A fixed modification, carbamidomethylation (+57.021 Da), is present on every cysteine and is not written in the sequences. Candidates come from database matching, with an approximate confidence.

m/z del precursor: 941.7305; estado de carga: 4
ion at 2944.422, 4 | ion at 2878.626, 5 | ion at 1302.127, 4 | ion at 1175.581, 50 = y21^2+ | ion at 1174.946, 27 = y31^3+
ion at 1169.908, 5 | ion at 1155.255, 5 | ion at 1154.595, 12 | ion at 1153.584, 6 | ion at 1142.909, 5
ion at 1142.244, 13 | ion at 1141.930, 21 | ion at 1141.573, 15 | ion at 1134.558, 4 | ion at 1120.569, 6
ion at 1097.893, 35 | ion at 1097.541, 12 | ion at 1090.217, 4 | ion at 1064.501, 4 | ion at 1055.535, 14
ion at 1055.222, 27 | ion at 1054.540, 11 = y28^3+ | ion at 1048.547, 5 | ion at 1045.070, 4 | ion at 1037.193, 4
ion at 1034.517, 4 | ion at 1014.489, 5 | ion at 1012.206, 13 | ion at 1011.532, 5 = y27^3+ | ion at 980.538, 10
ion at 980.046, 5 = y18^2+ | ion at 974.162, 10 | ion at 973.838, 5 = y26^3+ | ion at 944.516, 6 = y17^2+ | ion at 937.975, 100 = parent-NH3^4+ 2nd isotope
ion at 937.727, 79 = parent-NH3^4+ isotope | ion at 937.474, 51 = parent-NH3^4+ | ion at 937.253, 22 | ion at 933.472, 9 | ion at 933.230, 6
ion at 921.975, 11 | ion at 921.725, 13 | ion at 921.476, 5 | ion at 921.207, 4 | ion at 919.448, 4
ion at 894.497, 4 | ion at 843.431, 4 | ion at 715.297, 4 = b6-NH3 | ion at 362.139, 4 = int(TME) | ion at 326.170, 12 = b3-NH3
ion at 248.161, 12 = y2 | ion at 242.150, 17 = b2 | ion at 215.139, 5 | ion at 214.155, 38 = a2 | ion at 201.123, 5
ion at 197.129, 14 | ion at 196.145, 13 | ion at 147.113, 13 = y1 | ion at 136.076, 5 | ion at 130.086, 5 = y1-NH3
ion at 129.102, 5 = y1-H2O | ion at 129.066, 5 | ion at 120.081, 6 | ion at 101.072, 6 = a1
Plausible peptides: {"QITMEELVRSQVM(+15.99)DEATALQLREGLTSIEEVTK": "high, 85%", "other": "very low, 15%"}
Mods: oxidation on M13 | Formula: C158H271N43O58S2 | Calculated monoisotopic mass: 3762.9020 Da | Precursor error: -2.4 ppm | Intensity explained: 54% | Source protein: Plectin (PLEC, Q15149) | Position in protein: 4028-4060 | Residues the ladder does not order: Q1-I2, T3-E5, V8-V12, M13-E15, T17-V31

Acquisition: Sample origin: Homo sapiens. Experimental condition: method: Q Exactive, LC-MS/MS. Proteins were digested with trypsin. Which fragmentation method? HCD.